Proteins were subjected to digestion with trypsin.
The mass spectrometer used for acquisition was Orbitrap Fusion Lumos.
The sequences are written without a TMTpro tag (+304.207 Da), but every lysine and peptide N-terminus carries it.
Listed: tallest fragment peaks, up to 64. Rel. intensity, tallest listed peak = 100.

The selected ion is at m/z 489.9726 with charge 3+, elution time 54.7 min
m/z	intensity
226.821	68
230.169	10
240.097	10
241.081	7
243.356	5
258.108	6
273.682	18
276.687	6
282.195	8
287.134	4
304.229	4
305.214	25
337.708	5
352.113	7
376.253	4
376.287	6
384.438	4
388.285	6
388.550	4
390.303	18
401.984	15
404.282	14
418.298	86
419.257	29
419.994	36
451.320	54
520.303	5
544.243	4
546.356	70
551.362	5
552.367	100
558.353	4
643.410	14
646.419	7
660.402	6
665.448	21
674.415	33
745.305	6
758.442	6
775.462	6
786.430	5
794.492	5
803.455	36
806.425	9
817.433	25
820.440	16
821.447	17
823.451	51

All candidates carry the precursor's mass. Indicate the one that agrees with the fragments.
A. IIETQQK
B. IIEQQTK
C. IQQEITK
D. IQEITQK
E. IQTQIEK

The answer is IQQEITK, option C. How many b and y ions match? 2 for A, 4 for B, 9 for C, 3 for D and 4 for E.

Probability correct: 99%
Peak assignments:
ion	m/z
int. QE-H2O	240.097
int. QE	258.108
y(2)++	276.687
whole tag	305.214
a(1)	390.303
b(1)	418.298
y(1)	451.320
b(2)	546.356
y(2)	552.367
a(3)	646.419
y(3)	665.448
b(3)	674.415
a(4)	775.462
b(4)-NH3	786.430
y(4)	794.492
b(4)	803.455